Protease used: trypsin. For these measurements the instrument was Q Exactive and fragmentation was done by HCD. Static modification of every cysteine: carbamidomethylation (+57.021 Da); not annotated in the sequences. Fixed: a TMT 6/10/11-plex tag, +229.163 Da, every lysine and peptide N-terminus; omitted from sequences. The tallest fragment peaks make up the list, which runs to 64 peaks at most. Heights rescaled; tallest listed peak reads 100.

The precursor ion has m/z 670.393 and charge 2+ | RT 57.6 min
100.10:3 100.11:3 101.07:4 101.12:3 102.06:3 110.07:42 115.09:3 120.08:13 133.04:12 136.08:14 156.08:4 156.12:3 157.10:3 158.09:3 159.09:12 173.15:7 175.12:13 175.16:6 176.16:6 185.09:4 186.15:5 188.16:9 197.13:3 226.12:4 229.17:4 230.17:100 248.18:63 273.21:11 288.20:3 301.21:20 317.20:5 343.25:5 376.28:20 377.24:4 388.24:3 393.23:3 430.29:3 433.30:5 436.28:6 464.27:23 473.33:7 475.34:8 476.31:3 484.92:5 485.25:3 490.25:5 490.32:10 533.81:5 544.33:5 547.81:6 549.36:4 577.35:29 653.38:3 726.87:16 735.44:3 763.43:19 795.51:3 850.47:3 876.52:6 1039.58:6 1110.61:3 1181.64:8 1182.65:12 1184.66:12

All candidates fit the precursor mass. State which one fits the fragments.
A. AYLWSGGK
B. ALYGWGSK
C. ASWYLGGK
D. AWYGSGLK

Candidate A, AYLWSGGK. The matched b and y ions number 10 for A, 5 for B, 7 for C and 3 for D.

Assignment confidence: 85%
Alternative assignments: YALLCNK (prob. 10%)
Identified fragments for the first candidate:
136.08	immonium Y
159.09	immonium W
230.17	whole tag
273.21	a1
301.21	b1
376.28	y1
433.30	y2
436.28	a2
464.27	b2
490.32	y3
549.36	a3
577.35	b3
735.44	a4
763.43	b4
850.47	b5
876.52	y6
1039.58	y7